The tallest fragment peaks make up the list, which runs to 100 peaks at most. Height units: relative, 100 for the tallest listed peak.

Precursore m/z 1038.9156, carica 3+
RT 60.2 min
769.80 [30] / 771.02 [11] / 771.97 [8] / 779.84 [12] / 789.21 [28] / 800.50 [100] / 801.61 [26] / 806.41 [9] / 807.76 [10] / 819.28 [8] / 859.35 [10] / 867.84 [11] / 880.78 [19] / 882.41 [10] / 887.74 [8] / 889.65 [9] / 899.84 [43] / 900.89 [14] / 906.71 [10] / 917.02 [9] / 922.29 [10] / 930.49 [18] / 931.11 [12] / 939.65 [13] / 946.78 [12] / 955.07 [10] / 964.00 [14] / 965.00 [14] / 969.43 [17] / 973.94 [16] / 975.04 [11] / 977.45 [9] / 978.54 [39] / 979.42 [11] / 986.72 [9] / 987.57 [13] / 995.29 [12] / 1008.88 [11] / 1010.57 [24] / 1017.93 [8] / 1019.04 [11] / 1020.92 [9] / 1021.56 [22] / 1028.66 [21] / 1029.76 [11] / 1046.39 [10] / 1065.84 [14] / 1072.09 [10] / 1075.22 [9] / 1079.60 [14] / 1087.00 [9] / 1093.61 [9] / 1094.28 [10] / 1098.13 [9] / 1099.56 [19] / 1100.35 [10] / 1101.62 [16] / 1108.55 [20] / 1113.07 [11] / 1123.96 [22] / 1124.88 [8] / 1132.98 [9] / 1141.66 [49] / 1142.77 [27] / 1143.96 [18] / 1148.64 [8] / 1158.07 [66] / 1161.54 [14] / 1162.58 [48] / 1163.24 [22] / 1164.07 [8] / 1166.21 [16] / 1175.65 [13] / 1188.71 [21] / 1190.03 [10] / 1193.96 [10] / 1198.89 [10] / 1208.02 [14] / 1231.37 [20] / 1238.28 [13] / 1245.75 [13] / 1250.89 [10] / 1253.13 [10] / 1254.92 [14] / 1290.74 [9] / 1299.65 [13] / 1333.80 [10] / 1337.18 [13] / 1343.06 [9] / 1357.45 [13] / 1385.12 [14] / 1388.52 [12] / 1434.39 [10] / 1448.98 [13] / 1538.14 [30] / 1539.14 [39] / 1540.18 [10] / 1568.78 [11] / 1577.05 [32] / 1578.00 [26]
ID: KVGMSQ[+0.9840]LFTTEGIAIPVSIIEVPENIVTK
Certainty: uncertain, 40%
Alternative assignments: KVGMSQLFTTEGIAIPVSIIEVPENIVTK selected as M+1 - outside chance, 5%
A deamidated peptide is hard to tell from a heavier isotope of the unmodified one.
Measured neutral mass: 3113.725 Da
Peak labels for the leading candidate:
| m/z | ion |
|---|---|
| 800.50 | y7 |
| 1158.07 | b22++ |
| 1141.66 | y10 |
| 899.84 | y8 |
| 769.80 | y14++ |
| 1538.14 | y14 |
| 1142.77 | y10 isotope |
| 801.61 | y7 isotope |
| 1028.66 | y9 |
| 900.89 | y8 isotope |
| 1254.92 | y11 |
| 1385.12 | b26++ |
| 946.78 | y18++ |
| 931.11 | b18++ |
| 1029.76 | y9 isotope |
| 1434.39 | b27++ |
| 887.74 | b17++ |

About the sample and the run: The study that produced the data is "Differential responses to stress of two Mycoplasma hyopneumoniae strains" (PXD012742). The study covers Mesomycoplasma hyopneumoniae J and Mesomycoplasma hyopneumoniae 7448. The sample: strain: 7448; treatment: control (no stress). Peptides were produced with trypsin as the protease. Tandem mass spectra were obtained on LTQ Orbitrap Elite by means of CID fragmentation. Fragment m/z values are accurate only to about 0.5.